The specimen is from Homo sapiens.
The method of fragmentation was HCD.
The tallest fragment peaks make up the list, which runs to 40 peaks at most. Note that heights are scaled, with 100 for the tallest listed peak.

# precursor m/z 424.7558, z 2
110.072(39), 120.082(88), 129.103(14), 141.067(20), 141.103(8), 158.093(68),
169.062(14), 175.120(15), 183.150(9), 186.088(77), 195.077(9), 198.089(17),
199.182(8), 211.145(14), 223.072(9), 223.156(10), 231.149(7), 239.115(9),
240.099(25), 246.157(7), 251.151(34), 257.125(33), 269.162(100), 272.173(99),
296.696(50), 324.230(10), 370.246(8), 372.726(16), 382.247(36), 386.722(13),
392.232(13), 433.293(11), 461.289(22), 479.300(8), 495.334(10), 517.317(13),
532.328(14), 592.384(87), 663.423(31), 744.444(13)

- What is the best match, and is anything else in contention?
  NAAPILHL [99%]

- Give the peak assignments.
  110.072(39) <immonium H>, 120.082(88) <?>, 129.103(14) <?>, 141.067(20) <?>, 141.103(8) <?>, 158.093(68) <a2>,
169.062(14) <b2-NH3>, 175.120(15) <?>, 183.150(9) <int. PI-CO>, 186.088(77) <b2>, 195.077(9) <?>, 198.089(17) <?>,
199.182(8) <?>, 211.145(14) <int. PI>, 223.072(9) <?>, 223.156(10) <?>, 231.149(7) <?>, 239.115(9) <b3-H2O>,
240.099(25) <b3-NH3>, 246.157(7) <?>, 251.151(34) <y2-H2O>, 257.125(33) <b3>, 269.162(100) <y2>, 272.173(99) <?>,
296.696(50) <y5^2+>, 324.230(10) <int. PIL>, 370.246(8) <?>, 372.726(16) <?>, 382.247(36) <y3>, 386.722(13) <?>,
392.232(13) <?>, 433.293(11) <?>, 461.289(22) <int. PILH>, 479.300(8) <?>, 495.334(10) <y4>, 517.317(13) <?>,
532.328(14) <?>, 592.384(87) <y5>, 663.423(31) <y6>, 744.444(13) <?>

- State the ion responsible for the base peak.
  The ion observed at m/z 269.162 is y2. It represents the last 2 residues (HL), charge 1+.

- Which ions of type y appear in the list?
  y2, y3, y4, y5 and y6.

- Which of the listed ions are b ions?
  b2 and b3.

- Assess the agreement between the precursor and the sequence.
  Calculated m/z: 424.7531; error: +6.4 ppm.